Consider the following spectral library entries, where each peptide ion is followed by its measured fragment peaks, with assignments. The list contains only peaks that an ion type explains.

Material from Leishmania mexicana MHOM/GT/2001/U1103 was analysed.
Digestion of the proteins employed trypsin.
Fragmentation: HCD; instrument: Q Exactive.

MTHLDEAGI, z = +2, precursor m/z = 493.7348
189.124 ... 71 y2
201.086 ... 3 int EA
201.123 ... 2 int LD-CO
211.119 ... 3 int TH-CO
221.103 ... 7 int TH-H2O
223.155 ... 21 int HL-CO
229.118 ... 5 int LD
239.114 ... 28 int TH
245.076 ... 7 int DE
251.150 ... 32 int HL
316.113 ... 4 int DEA
352.144 ... 45 b3-H2O
352.197 ... 16 int THL
366.177 ... 37 int HLD
370.154 ... 100 b3
455.244 ... 14 a4
465.226 ... 2 b4-H2O
467.225 ... 29 int THLD
483.238 ... 23 b4
580.254 ... 12 b5-H2O
598.265 ... 58 b5
699.314 ... 15 a6
709.294 ... 10 b6-H2O
727.310 ... 43 b6
770.352 ... 3 a7
798.348 ... 10 b7
827.376 ... 3 a8
837.353 ... 7 b8-H2O
855.373 ... 11 b8
Probability: 99%

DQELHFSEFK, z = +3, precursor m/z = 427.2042
226.081 ... 7 b2-H2O
227.066 ... 14 b2-NH3
244.093 ... 13 b2
276.171 ... 15 y2-H2O
277.154 ... 6 y2-NH3
294.181 ... 100 y2
346.139 ... 19 int FSE-H2O
354.156 ... 8 int HFS-H2O
362.182 ... 32 int ELH-H2O
364.150 ... 21 int FSE
372.166 ... 8 int HFS
380.193 ... 20 int ELH
397.695 ... 39 y6²⁺
405.214 ... 24 y3-H2O
423.223 ... 9 y3
454.238 ... 6 y7²⁺
501.208 ... 25 int HFSE
510.254 ... 52 y4
639.314 ... 8 y5-H2O
657.324 ... 67 y5
794.382 ... 18 y6
Probability: 99%

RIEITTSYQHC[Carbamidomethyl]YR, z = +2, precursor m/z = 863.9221
253.166 ... 15 b2-NH3
296.106 ... 15 int C[Carbamidomethyl]Y-CO
298.098 ... 18 int HC[Carbamidomethyl]
324.102 ... 10 int C[Carbamidomethyl]Y
338.181 ... 19 y2
382.209 ... 47 b3-NH3
399.235 ... 54 b3
481.188 ... 21 y3-NH3
498.212 ... 17 y3
512.318 ... 13 b4
618.243 ... 17 y4-NH3
635.273 ... 16 y4
801.448 ... 19 b7
855.411 ... 100 parent-NH3²⁺
964.514 ... 21 b8
1013.429 ... 22 y7
1064.567 ... 44 a9
1075.529 ... 14 b9-NH3
1092.568 ... 92 b9
1114.469 ... 43 y8
1215.522 ... 57 y9
1328.606 ... 53 y10
1457.639 ... 48 y11
1570.727 ... 72 y12
Probability: 99%

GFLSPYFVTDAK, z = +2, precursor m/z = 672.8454
200.139 ... 8 y2-H2O
201.123 ... 48 y2-NH3
205.097 ... 100 b2
218.150 ... 60 y2
318.181 ... 29 b3
330.144 ... 9 int SPY-H2O
333.175 ... 25 y3
348.155 ... 31 int SPY
348.190 ... 5 int FLS
405.214 ... 11 b4
408.192 ... 76 int PYF
434.225 ... 61 y4
463.217 ... 13 int FVTD
495.223 ... 16 int SPYF
507.261 ... 15 int PYFV
533.294 ... 40 y5
680.362 ... 59 y6
723.333 ... 15 int PYFVTD
843.421 ... 36 y7
940.475 ... 62 y8
1027.510 ... 23 y9
Probability: 99%